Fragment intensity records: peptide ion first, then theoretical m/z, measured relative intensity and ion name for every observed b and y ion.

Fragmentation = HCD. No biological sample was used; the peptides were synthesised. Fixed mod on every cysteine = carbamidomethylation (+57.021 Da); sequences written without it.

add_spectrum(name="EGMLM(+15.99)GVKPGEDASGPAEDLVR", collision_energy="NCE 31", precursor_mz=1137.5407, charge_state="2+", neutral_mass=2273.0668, peaks={175.119: (12, "y1"), 274.187: (3, "y2"), 318.112: (10, "b3"), 387.271: (22, "y3"), 502.298: (6, "y4"), 578.231: (5, "b5"), 635.253: (4, "b6"), 658.310: (3, "y13^2"), 706.836: (5, "y14^2"), 734.321: (9, "b7"), 770.884: (20, "y15^2"), 799.431: (6, "y7"), 820.418: (3, "y16^2"), 848.929: (6, "y17^2"), 856.452: (10, "y8"), 922.446: (5, "y18^2"), 943.484: (7, "y9"), 1014.521: (29, "y10"), 1129.548: (10, "y11"), 1260.560: (4, "b12"), 1315.612: (9, "y13"), 1412.665: (100, "y14"), 1418.629: (2, "b14"), 1540.760: (20, "y15"), 1696.850: (5, "y17")})

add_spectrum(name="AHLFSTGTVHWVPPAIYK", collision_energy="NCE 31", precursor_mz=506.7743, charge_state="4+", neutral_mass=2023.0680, peaks={147.113: (17, "y1"), 209.103: (58, "b2"), 212.134: (1, "y3^2"), 296.179: (6, "y5^2"), 310.176: (43, "y2"), 322.187: (58, "b3"), 344.705: (49, "y6^2"), 423.260: (14, "y3"), 469.256: (24, "b4"), 494.297: (28, "y4"), 526.270: (37, "b10^2"), 555.808: (18, "y9^2"), 556.288: (19, "b5"), 591.350: (75, "y5"), 619.309: (29, "b11^2"), 655.866: (3, "y11^2"), 657.336: (2, "b6"), 668.844: (28, "b12^2"), 684.377: (26, "y12^2"), 688.403: (100, "y6"), 714.357: (2, "b7"), 717.370: (2, "b13^2"), 734.901: (5, "y13^2"), 778.417: (2, "y14^2"), 787.471: (16, "y7"), 815.405: (2, "b8"), 914.473: (5, "b9"), 973.551: (12, "y8"), 1051.532: (3, "b10"), 1110.609: (3, "y9")})

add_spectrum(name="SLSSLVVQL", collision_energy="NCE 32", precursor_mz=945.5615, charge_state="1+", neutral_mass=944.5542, peaks={132.102: (1, "y1"), 201.123: (57, "b2"), 260.160: (48, "y2"), 288.155: (67, "b3"), 359.229: (37, "y3"), 375.187: (36, "b4"), 458.297: (10, "y4"), 488.271: (100, "b5"), 571.381: (3, "y5"), 587.340: (95, "b6"), 658.413: (8, "y6"), 686.408: (21, "b7"), 814.467: (3, "b8")})

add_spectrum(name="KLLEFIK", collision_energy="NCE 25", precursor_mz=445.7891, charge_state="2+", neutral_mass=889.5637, peaks={147.113: (54, "y1"), 242.186: (13, "b2"), 260.197: (16, "y2"), 325.200: (1, "y5^2"), 355.270: (6, "b3"), 381.742: (1, "y6^2"), 407.265: (21, "y3"), 484.313: (7, "b4"), 536.308: (18, "y4"), 631.381: (23, "b5"), 649.392: (100, "y5"), 744.465: (34, "b6"), 762.476: (100, "y6")})

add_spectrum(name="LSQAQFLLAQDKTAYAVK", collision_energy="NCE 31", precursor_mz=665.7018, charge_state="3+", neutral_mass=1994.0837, peaks={147.113: (48, "y1"), 201.123: (57, "b2"), 246.181: (19, "y2"), 317.218: (19, "y3"), 329.182: (19, "b3"), 400.219: (15, "b4"), 448.248: (4, "y8^2"), 480.282: (10, "y4"), 512.277: (7, "y9^2"), 547.796: (34, "y10^2"), 551.319: (10, "y5"), 604.338: (49, "y11^2"), 652.366: (22, "y6"), 660.880: (43, "y12^2"), 675.346: (12, "b6"), 734.414: (80, "y13^2"), 780.461: (14, "y7"), 788.430: (6, "b7"), 798.443: (47, "y14^2"), 833.962: (100, "y15^2"), 895.488: (20, "y8"), 897.991: (25, "y16^2"), 941.507: (49, "y17^2"), 1023.547: (21, "y9"), 1094.584: (50, "y10"), 1207.668: (30, "y11"), 1320.752: (14, "y12"), 1467.821: (7, "y13")})

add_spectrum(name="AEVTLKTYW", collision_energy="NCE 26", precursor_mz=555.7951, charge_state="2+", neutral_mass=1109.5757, peaks={201.087: (100, "b2"), 205.097: (65, "y1"), 300.155: (19, "b3"), 368.160: (7, "y2"), 401.203: (9, "b4"), 455.755: (10, "y7^2"), 469.208: (2, "y3"), 514.287: (3, "b5"), 520.277: (2, "y8^2"), 597.303: (22, "y4"), 642.382: (2, "b6"), 710.387: (33, "y5"), 743.430: (8, "b7"), 811.435: (81, "y6"), 906.493: (29, "b8"), 910.503: (79, "y7"), 1039.546: (2, "y8")})

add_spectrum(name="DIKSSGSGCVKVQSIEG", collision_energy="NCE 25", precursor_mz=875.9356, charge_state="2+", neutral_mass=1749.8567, peaks={205.082: (8, "y2"), 229.118: (7, "b2"), 318.166: (5, "y3"), 357.213: (11, "b3"), 405.198: (7, "y4"), 444.245: (19, "b4"), 531.277: (11, "b5"), 533.257: (19, "y5"), 632.325: (11, "y6"), 673.840: (25, "b13^2"), 675.331: (8, "b7"), 717.356: (21, "b14^2"), 760.420: (28, "y7"), 761.880: (80, "y15^2"), 773.898: (100, "b15^2"), 818.422: (74, "y16^2"), 838.420: (86, "b16^2"), 859.488: (8, "y8"), 892.383: (5, "b9"), 991.451: (22, "b10"), 1076.541: (10, "y10"), 1119.546: (14, "b11"), 1218.615: (14, "b12"), 1220.594: (12, "y12"), 1307.626: (11, "y13"), 1346.673: (7, "b13"), 1394.658: (21, "y14")})

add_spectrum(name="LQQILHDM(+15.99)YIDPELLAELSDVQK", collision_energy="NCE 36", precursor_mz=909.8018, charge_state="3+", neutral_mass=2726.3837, peaks={147.113: (17, "y1"), 242.150: (60, "b2"), 275.171: (38, "y2"), 370.208: (42, "b3"), 374.240: (40, "y3"), 483.293: (18, "b4"), 489.267: (37, "y4"), 498.253: (15, "b8^2"), 576.299: (65, "y5"), 579.784: (12, "b9^2"), 596.377: (8, "b5"), 671.367: (10, "y12^2"), 689.383: (51, "y6"), 693.840: (19, "b11^2"), 733.436: (20, "b6"), 806.887: (8, "b13^2"), 818.425: (49, "y7"), 848.462: (24, "b7"), 889.463: (100, "y8"), 995.498: (32, "b8"), 1002.547: (59, "y9"), 1115.631: (21, "y10"), 1158.561: (38, "b9"), 1243.628: (7, "y21^2"), 1244.673: (9, "y11"), 1271.645: (40, "b10"), 1341.726: (23, "y12"), 1386.672: (59, "b11"), 1456.753: (9, "y13"), 1612.768: (4, "b13")})

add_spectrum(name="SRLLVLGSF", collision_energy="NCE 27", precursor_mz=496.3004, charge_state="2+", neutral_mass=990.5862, peaks={166.086: (100, "y1"), 244.140: (3, "b2"), 253.118: (46, "y2"), 285.192: (1, "b5^2"), 310.140: (16, "y3"), 341.734: (2, "b6^2"), 357.224: (5, "b3"), 370.245: (3, "b7^2"), 413.761: (4, "b8^2"), 423.224: (10, "y4"), 470.309: (16, "b4"), 522.292: (3, "y5"), 569.377: (69, "b5"), 682.461: (93, "b6"), 739.482: (71, "b7"), 826.515: (75, "b8")})

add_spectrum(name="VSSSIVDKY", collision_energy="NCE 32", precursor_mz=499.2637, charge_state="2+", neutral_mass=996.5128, peaks={182.081: (14, "y1"), 187.108: (64, "b2"), 274.140: (2, "b3"), 310.176: (65, "y2"), 319.181: (5, "y5^2"), 361.172: (3, "b4"), 425.203: (71, "y3"), 474.256: (15, "b5"), 524.271: (69, "y4"), 637.356: (26, "y5"), 724.388: (26, "y6"), 811.420: (76, "y7"), 898.452: (100, "y8")})

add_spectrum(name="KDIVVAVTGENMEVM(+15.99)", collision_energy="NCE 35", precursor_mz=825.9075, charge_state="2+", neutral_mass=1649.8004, peaks={166.053: (100, "y1"), 244.129: (16, "b2"), 265.122: (41, "y2"), 357.213: (13, "b3"), 456.282: (14, "b4"), 555.350: (20, "b5"), 626.387: (22, "b6"), 629.329: (3, "b12^2"), 725.456: (20, "b7"), 826.503: (9, "b8"), 883.525: (5, "b9"), 1012.567: (9, "b10"), 1126.610: (9, "b11"), 1386.693: (3, "b13")})